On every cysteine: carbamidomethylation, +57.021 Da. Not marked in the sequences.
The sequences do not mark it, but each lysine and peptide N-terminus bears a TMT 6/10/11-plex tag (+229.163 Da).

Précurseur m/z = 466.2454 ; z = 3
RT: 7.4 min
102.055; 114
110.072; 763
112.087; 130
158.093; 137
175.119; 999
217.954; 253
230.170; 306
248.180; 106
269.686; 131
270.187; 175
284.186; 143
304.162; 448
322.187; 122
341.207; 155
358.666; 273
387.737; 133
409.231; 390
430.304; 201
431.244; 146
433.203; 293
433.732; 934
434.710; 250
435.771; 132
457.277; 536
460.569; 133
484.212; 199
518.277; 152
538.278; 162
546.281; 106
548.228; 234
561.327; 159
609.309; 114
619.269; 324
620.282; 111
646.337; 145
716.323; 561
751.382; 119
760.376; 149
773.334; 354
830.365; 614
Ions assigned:
imm(E)	102.055
imm(H)	110.072
imm(R-17)	112.087
y1-17	158.093
y1	175.119
whole tag	230.170
y3	409.231
b2	431.244
p-17^3+	460.569
b3	518.277
y4	538.278
b4	646.337
y6	751.382
b5	760.376
Matches:
1. SNSQNVEPHR | 0.99
Mods: only the fixed ones | Elemental formula: C54[13C]4H94N19[15N]O20 | Precursor mass error: +6.1 ppm | Share of listed intensity explained: 35% | Bonds covered: 7 of 9 | Protein: Rho guanine nucleotide exchange factor 26 (Arhgef26, D4A1D2) | Organism: Rattus norvegicus | Neutral mass: 1395.714 Da | Order not fixed by the main ion series: S1-N2, P8-H9

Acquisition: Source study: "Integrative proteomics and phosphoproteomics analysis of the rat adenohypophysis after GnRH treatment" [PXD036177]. The sample was sourced from Rattus norvegicus. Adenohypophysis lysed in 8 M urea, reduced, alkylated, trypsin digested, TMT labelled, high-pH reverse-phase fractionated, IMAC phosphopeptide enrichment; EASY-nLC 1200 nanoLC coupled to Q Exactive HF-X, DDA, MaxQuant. Sample details: material: adenohypophysis; multiplexed conditions: negative control and GnRH (gonadorelin) treated. Digestion of the proteins employed trypsin. The method of fragmentation was HCD.